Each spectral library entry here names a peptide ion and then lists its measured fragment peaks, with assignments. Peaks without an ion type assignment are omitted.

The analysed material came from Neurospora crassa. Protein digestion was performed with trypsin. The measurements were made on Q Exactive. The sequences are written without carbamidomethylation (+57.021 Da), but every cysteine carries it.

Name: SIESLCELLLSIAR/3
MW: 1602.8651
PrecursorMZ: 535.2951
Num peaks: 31
102.055 15 immonium E
133.043 13 immonium C(cam)
158.092 12 y1-NH3+
173.128 100 a2+
175.119 43 y1+
199.071 12 internal ES-H2O
199.181 12 internal LL-CO
201.123 36 b2+
217.081 3 internal ES
227.175 7 internal LL
229.130 15 y2-NH3+
243.134 3 internal IE
246.155 10 y2+
290.081 18 internal CE
296.197 7 internal LLS-H2O
312.155 8 b3-H2O+
314.207 3 internal LLS
330.165 9 b3+
359.241 17 y3+
399.185 10 b4-H2O+
403.164 18 internal LCE
429.243 5 y4-NH3+
446.271 84 y4+
490.195 5 internal ESLC
512.268 7 b5-H2O+
541.347 3 y5-H2O+
559.356 96 y5+
672.440 54 y6+
785.523 22 y7+
914.572 9 y8+
1074.598 9 y9+
Confidence: 99%

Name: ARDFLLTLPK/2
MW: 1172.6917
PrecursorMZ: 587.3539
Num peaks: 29
101.108 5 immonium K
120.081 36 immonium F
129.102 45 y1-H2O+
130.086 12 y1-NH3+
147.113 35 y1+
187.144 6 internal LT-CO
197.128 4 internal LT-H2O
199.180 6 internal LL-CO
211.119 6 b2-NH3+
215.139 3 internal LT
226.155 26 y2-H2O+
227.140 4 y2-NH3+
227.175 3 internal LL
233.165 9 internal FL-CO
244.165 100 y2+
261.159 3 internal FL
343.170 5 b3+
357.251 4 y3+
473.213 3 b4-NH3+
575.333 4 a5+
603.326 17 b5+
688.414 7 a6+
716.407 16 b6+
789.463 12 a7+
799.446 26 b7-H2O+
817.457 32 b7+
902.545 52 a8+
912.528 5 b8-H2O+
930.541 18 b8+
Confidence: 99%

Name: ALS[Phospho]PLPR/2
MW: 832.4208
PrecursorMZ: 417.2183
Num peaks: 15
112.087 11 immonium R-NH3
157.134 47 a2+
158.093 17 y1-NH3+
175.119 67 y1+
183.149 7 internal PL-CO
185.129 13 b2+
211.145 5 internal PL
241.658 14 y4++
254.150 10 b3-H3PO4+
255.146 36 y2-NH3+
272.172 100 y2+
276.169 14 y5-H3PO4++
385.256 18 y3+
482.310 53 y4+
551.331 36 y5-H3PO4+
Confidence: 99%